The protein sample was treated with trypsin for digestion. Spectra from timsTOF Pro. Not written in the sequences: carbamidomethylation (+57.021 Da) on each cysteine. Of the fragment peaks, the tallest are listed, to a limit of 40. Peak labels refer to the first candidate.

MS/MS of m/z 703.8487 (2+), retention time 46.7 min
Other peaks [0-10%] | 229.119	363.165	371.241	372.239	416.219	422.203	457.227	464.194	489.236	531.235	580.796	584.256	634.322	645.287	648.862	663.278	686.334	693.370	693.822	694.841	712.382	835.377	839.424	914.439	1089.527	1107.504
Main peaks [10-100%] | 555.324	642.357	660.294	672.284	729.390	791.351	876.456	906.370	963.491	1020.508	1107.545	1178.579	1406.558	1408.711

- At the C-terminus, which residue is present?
  Arginine, written R.

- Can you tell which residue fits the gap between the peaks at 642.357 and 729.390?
  It works out to 87.033, which fits serine (S) (residue mass 87.032).

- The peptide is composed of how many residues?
  Peptide length = 14 residues.

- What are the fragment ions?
  371.24 is y(3), 555.32 is y(5), 642.36 is y(6), 729.39 is y(7), 876.46 is y(8), 963.49 is y(9), 1020.51 is y(10), 1107.55 is y(11), 1178.58 is y(12), 229.12 is b(2), 531.24 is b(6), 1089.53 is y(11)-H2O, 580.80 is y(12)-H2O 2+, 660.29 is b(7)-H2O, 694.84 is parent-H2O 2+

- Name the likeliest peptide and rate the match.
  DIASGSFSSPSPVR - 0.99